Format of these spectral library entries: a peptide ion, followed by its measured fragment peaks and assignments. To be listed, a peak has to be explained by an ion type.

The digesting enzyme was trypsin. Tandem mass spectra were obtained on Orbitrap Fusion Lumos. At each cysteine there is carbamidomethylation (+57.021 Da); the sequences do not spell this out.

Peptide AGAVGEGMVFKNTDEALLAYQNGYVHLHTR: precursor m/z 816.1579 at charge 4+
175.119 21 y1
187.072 10 internal GE
200.103 100 b3
228.135 10 internal GAV
244.093 11 internal GEG
271.177 43 a4
276.168 26 y2
288.138 13 internal GMV
292.129 10 internal YQ
299.172 18 b4
413.227 35 y3
491.766 10 y8(2+)
526.311 44 y4
603.812 12 y10-H2O(2+)
604.304 19 y10-NH3(2+)
663.370 69 y5
685.837 9 y11-NH3(2+)
694.349 44 y11(2+)
721.356 11 y12-NH3(2+)
729.868 57 y12(2+)
730.368 58 y12(2+) isotope
762.439 45 y6
772.375 14 b9
777.898 9 y13-NH3(2+)
786.409 37 y13(2+)
842.951 20 y14(2+)
925.502 22 y7
982.524 42 y8
988.488 9 y26(3+)
988.822 25 y26(3+) isotope
1000.504 10 y17(2+)
1079.544 12 y9-NH3
1096.566 80 y9
1108.050 17 y19(2+)
1172.099 11 y20(2+)
1207.601 20 y10-NH3
1224.626 54 y10
1245.635 16 y21(2+)
1370.661 10 y11-NH3
1387.689 49 y11
1458.727 44 y12
1571.807 18 y13
P(correct): 0.99